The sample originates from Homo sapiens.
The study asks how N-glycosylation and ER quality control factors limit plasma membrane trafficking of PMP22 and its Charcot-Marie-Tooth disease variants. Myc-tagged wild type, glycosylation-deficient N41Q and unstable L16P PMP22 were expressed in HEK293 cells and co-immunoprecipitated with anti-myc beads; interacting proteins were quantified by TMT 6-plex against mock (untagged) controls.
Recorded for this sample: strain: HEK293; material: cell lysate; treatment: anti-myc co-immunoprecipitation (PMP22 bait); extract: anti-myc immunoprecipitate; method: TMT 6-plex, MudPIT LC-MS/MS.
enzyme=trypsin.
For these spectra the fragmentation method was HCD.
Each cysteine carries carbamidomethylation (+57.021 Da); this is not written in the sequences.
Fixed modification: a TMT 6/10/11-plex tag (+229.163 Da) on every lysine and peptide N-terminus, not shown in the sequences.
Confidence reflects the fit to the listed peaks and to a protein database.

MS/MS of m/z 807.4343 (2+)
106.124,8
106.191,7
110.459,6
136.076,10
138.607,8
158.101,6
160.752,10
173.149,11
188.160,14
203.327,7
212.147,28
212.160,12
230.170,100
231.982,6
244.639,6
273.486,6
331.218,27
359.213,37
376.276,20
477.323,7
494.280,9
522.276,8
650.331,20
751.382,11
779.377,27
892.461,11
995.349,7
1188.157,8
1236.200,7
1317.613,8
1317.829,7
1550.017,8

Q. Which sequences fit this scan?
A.
1) EYQELMNTK	confident

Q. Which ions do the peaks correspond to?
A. {"immonium Y": 136.076, "intact tag": 230.170, "a1": 331.218, "b1": 359.213, "y1": 376.276, "y2": 477.323, "a2": 494.280, "b2": 522.276, "b3": 650.331, "a4": 751.382, "b4": 779.377, "b5": 892.461}

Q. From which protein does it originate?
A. Keratin, type II cytoskeletal 5 (KRT5, P13647), residues 452 to 460.

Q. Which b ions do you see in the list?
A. b1, b2, b3, b4 and b5.

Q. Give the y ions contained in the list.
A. y1 and y2.

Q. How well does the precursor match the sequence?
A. A theoretical m/z of 807.4341 puts the error at +0.3 ppm.